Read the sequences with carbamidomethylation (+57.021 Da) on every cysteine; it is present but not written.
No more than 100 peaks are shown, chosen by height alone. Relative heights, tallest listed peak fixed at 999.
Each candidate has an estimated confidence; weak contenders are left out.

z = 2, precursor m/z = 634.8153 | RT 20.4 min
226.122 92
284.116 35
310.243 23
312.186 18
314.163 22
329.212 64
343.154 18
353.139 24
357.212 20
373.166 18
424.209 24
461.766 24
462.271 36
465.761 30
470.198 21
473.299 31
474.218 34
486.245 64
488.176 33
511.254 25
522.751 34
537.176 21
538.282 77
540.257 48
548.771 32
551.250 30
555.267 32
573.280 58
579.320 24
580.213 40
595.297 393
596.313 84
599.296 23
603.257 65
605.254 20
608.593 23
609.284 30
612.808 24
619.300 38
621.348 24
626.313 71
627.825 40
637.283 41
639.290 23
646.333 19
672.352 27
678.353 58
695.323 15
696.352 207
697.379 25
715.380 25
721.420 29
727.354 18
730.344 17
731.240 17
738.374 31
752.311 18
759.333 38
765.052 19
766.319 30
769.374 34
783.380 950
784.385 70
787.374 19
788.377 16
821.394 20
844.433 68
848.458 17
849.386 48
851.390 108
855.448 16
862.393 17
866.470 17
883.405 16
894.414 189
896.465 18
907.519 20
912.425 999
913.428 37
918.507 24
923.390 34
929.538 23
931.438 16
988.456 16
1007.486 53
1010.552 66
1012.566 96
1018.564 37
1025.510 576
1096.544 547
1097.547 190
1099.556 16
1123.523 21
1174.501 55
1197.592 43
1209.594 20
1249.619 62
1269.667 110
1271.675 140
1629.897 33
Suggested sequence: ATALESTGIDYK
How sure: firm
Mods: none
Calculated monoisotopic mass: 1267.6296 Da
Mass error: -10.7 ppm
Matched intensity: 66%
Taxon: Periconia digitata
Measured neutral mass: 1267.616 Da
Order taken from the database: D10-K12
Peak labels: 912.425 (y(8)), 783.380 (y(7)), 1025.510 (y(9)), 1096.544 (y(10)), 595.297 (y(5)), 696.352 (y(6)), 1097.547 (y(10) M+1), 894.414 (y(8)-H2O), 226.122 (b(3)-H2O), 538.282 (y(4)), 626.313 (precursor-NH3 2+), 784.385 (y(7) M+1), 844.433 (b(9)), 486.245 (b(5)), 678.353 (y(6)-H2O), 573.280 (b(6)), 1007.486 (y(9)-H2O), 540.257 (y(10)-NH3 2+), 1197.592 (y(11)), 913.428 (y(8) M+1), 555.267 (b(6)-H2O), 548.771 (y(10) 2+), 599.296 (y(11) 2+), 357.212 (b(4))

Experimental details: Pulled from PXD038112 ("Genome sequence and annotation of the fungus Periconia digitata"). Sample: Periconia digitata. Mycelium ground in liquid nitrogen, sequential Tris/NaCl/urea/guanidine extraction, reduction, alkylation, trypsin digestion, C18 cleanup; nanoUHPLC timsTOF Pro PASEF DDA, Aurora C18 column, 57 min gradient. Recorded for this sample: strain: Y3 (CNCM I-4278); material: mycelium. Peptides were produced with trypsin as the protease. The spectra were recorded on timsTOF Pro.